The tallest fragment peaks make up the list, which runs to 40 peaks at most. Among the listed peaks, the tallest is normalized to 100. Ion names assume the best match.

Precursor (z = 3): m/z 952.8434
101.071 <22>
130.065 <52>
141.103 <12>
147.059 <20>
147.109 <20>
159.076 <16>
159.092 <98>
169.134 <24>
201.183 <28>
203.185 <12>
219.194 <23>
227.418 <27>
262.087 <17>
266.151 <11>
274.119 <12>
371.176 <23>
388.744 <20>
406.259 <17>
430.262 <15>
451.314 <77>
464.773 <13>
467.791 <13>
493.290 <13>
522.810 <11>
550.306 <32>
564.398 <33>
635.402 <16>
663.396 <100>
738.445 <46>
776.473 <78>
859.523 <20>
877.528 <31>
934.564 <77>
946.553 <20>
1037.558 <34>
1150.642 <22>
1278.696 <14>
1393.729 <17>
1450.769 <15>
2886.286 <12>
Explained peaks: y_1 (451.314), y_2 (564.398), y_3 (738.445), y_5 (934.564), y_5++ (467.791), b_1 (406.259), b_2 (493.290), b_3 (550.306), b_4 (663.396), b_5 (776.473), b_6 (877.528), b_7 (1037.558), b_8 (1150.642), b_9 (1278.696), b_10 (1393.729), b_6-H2O (859.523), a_4 (635.402), int SA (159.076), int TC(cam) (262.087), int C(cam)L (274.119), int PVC(pam) (371.176), imm Q (101.071), imm W (159.092)
Leading candidate: (itraq8)-TSGLITC(cam)LQDGWSAQPVC(pam)IK(itraq8)
ID confidence: 90%
Calculated mass: 2855.5135 Da | Explained intensity: 71% | Bond coverage: 14 of 19 | Protein's organism: Capra hircus | Residues whose order the peaks leave open: G11-Q15, P16-V17

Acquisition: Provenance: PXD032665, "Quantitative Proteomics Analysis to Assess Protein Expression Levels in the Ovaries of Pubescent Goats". The analysed material came from Capra hircus. Experimental condition: strain: Anhui white goat; material: ovary; itraq mix: prepubertal and pubertal ovaries. Proteins were digested with trypsin. Acquisition was done on Q Exactive HF.